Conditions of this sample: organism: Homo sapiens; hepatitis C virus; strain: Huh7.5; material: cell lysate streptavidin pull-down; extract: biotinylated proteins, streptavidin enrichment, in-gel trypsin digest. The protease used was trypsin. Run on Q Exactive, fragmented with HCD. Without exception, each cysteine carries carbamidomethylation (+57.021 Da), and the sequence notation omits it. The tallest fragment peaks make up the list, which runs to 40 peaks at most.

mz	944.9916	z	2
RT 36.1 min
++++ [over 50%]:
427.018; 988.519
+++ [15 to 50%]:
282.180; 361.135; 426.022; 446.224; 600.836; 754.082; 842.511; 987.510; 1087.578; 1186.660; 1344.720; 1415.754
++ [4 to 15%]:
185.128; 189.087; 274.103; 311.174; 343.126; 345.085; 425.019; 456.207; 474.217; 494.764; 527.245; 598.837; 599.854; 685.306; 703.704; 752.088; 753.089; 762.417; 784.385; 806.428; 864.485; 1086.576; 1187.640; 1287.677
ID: STGDIAGTVVPETNK(+8.01)EPR(+10.01) [0.99]
Modifications: a heavy SILAC label on K15 and a heavy SILAC label on R18 | Explained intensity: 60% | Precursor neutral mass: 1887.969 Da | Residues whose order the peaks leave open: S1-T2, G3-D4, P11-E12, T13-E16
Explained peaks:
185.128  y_1
189.087  b_2
274.103  int. TGD
282.180  y_2
343.126  b_4-H2O
361.135  b_4
446.224  a_5
456.207  b_5-H2O
474.217  b_5
527.245  b_6-H2O
685.306  b_8-H2O
762.417  y_6
784.385  b_9-H2O
988.519  y_8
1087.578  y_9
1186.660  y_10
1287.677  y_11
1344.720  y_12
1415.754  y_13